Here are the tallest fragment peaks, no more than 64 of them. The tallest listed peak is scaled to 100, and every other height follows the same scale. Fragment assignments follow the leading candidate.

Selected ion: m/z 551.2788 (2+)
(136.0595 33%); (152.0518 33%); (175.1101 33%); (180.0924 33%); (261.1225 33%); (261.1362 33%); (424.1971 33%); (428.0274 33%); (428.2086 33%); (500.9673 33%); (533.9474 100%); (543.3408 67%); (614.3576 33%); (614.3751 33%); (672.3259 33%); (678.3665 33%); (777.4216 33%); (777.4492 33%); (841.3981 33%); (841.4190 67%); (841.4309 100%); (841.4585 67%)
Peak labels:
678.37  y6
841.42  y7
261.12  b2
424.20  b3
614.36  y6-CH4SO
777.42  y7-CH4SO
Candidates: {"IM(ox)YAM(ox)TAIR": "high"}
Calculated mass: 1100.5358 Da
Share of listed intensity explained: 24%
Bond coverage: 2 of 8
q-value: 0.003
Order taken from the database: I1-M2, A4-R9

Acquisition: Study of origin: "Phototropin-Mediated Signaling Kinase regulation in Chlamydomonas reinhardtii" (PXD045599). The biological material was derived from Chlamydomonas reinhardtii. Proteolysis: trypsin. For these measurements the instrument was TripleTOF 5600.